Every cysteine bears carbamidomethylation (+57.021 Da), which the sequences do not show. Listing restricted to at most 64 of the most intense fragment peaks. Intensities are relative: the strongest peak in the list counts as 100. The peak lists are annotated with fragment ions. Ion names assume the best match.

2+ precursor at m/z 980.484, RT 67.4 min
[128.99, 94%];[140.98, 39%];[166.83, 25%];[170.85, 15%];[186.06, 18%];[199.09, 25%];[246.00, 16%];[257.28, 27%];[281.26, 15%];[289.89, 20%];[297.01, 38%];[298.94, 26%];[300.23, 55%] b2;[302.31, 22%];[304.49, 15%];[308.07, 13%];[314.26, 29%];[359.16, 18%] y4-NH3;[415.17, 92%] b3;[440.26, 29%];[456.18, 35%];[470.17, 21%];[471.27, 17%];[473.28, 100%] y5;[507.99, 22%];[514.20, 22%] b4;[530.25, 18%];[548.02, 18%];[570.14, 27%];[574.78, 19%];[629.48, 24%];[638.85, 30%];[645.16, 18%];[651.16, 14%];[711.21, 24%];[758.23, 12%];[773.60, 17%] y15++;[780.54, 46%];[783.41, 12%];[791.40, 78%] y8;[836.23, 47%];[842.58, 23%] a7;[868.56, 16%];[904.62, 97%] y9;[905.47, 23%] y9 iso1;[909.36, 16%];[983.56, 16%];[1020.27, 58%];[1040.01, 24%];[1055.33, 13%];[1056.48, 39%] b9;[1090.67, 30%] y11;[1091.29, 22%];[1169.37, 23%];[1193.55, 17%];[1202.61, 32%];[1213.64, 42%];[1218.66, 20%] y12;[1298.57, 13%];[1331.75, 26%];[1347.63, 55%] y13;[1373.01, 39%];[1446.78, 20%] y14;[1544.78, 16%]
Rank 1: IWDVVEKADIGCTPGSGR
Estimated probability: 0.99
Mods: only the fixed ones
Formula: C84H134N24O28S
Share of listed intensity explained: 36%
Observed mass: 1958.953 Da

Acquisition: Species of origin: Danio rerio. The enzyme used for digestion was trypsin. MS instrument: LTQ Orbitrap | fragmentation: HCD. Fragment m/z values are accurate only to about 0.5.